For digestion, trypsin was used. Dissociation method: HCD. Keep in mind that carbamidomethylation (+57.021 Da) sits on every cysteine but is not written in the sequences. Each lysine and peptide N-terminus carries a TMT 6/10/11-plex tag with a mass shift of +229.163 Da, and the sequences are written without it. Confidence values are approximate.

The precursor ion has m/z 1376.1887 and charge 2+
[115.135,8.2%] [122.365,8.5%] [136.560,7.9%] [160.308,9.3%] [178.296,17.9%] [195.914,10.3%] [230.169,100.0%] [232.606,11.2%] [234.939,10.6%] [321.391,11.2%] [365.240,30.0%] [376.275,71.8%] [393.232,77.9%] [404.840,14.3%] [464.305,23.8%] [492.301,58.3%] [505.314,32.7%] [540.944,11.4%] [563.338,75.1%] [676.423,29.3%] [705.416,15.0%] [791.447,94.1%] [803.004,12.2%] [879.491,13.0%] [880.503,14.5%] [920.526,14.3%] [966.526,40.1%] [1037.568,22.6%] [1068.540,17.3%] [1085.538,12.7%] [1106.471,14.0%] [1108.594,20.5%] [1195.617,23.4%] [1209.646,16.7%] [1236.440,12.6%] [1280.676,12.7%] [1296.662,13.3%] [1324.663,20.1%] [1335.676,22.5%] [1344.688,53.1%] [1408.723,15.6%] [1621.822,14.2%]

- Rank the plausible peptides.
  YVALDFEQEM[Oxidation]ATAASSSSLEK - 0.99

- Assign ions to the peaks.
  intact tag at 230.17, a1 at 365.24, y1 at 376.28, b1 at 393.23, a2 at 464.31, b2 at 492.30, y2 at 505.31, b3 at 563.34, b4 at 676.42, b5 at 791.45, y6 at 879.49, y7 at 966.53, y8 at 1037.57, y9 at 1108.59, b8 at 1195.62, y10 at 1209.65, y11 at 1280.68, a9 at 1296.66, b9 at 1324.66

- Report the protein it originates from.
  Actin, cytoplasmic 2 (ACTG1, P63261, Homo sapiens), residues 218 to 238 (other genes whose proteins hold it: 4).

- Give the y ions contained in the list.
  y1, y2, y6, y7, y8, y9, y10 and y11.

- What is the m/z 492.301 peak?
  The peak at m/z 492.301 is b2: the first 2 residues (YV), charge 1+.